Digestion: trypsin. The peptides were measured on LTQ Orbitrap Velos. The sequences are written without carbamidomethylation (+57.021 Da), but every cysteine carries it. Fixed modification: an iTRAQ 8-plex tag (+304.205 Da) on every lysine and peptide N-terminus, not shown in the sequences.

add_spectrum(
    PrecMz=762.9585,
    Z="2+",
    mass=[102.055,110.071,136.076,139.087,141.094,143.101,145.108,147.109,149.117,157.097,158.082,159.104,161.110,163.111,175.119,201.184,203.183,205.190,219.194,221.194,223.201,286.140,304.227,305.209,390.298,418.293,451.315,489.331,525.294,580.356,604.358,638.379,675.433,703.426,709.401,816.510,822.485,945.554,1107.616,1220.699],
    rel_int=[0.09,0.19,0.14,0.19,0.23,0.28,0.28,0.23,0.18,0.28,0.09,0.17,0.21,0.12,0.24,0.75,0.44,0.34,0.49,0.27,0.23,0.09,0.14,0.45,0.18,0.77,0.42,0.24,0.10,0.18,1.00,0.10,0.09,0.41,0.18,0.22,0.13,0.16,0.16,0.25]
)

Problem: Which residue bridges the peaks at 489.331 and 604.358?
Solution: The gap equals 115.027 and corresponds to aspartate (D), which has a residue mass of 115.027.

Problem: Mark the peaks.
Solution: y_1 +K = 451.315, y_2 +E = 580.356, y_3 +E = 709.401, y_4 +L = 822.485, y_7 +ADV = 1107.616, b_1 +I = 418.293, b_2 +A = 489.331, b_3 +D = 604.358, b_4 +V = 703.426, b_5 +L = 816.510, b_6 +E = 945.554, a_1 = 390.298, a_4 = 675.433, int(ADV) = 286.140, imm(E) = 102.055, whole tag = 305.209

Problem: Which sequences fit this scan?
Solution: IADVLEEK
Certainty: confident

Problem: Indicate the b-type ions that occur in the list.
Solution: b1, b2, b3, b4, b5 and b6.